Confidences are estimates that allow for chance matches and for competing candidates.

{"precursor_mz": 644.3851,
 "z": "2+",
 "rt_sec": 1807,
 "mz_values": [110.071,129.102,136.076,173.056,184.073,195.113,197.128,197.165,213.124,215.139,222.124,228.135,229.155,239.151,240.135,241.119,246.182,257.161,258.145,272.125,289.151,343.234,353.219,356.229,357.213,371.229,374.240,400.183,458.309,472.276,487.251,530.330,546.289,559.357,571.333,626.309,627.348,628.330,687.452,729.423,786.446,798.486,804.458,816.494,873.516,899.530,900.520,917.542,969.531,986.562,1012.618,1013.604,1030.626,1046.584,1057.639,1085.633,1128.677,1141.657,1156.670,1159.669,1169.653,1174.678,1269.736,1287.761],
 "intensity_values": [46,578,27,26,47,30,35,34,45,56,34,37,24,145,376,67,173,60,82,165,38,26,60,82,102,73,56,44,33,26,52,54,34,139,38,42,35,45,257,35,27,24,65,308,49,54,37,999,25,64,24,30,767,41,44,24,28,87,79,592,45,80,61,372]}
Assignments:
| m/z | ion |
|---|---|
| 458.309 | y4 |
| 559.357 | y5 |
| 687.452 | y6 |
| 816.494 | y7 |
| 917.542 | y8 |
| 1030.626 | y9 |
| 1159.669 | y10 |
| 258.145 | b2 |
| 371.229 | b3 |
| 472.276 | b4 |
| 986.562 | b8 |
| 1085.633 | b9 |
| 1156.670 | b10 |
| 798.486 | y7-H2O |
| 899.530 | y8-H2O |
| 900.520 | y8-NH3 |
| 1012.618 | y9-H2O |
| 1013.604 | y9-NH3 |
| 1141.657 | y10-H2O |
| 571.333 | y10-H2O++ |
| 240.135 | b2-H2O |
| 241.119 | b2-NH3 |
| 353.219 | b3-H2O |
| 969.531 | b8-NH3 |
| 343.234 | a3 |
| 1057.639 | a9 |
| 1128.677 | a10 |
| 1287.761 | prec |
| 197.128 | int(IT-H2O) |
| 215.139 | int(IT) |
Rank 1: KEITEKTRVAL
Assignment confidence: 0.99
Modified residues: none
Backbone bonds with an ion: 10 of 10
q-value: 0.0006
Protein: SNW domain-containing protein 1 (SNW1, Q13573)
Protein positions: 141-151
Neutral mass: 1286.756 Da
Order taken from the database: none

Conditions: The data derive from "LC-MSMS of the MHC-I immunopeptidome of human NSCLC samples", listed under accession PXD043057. The sample originates from Homo sapiens. Conditions of this sample: material: lung tumor tissue; clinical group: non-small cell lung carcinoma; extract: MHC class I immunoprecipitation (W6/32), eluted peptides. The peptides were not produced by a protease digestion step. Spectra were acquired on orbitrap.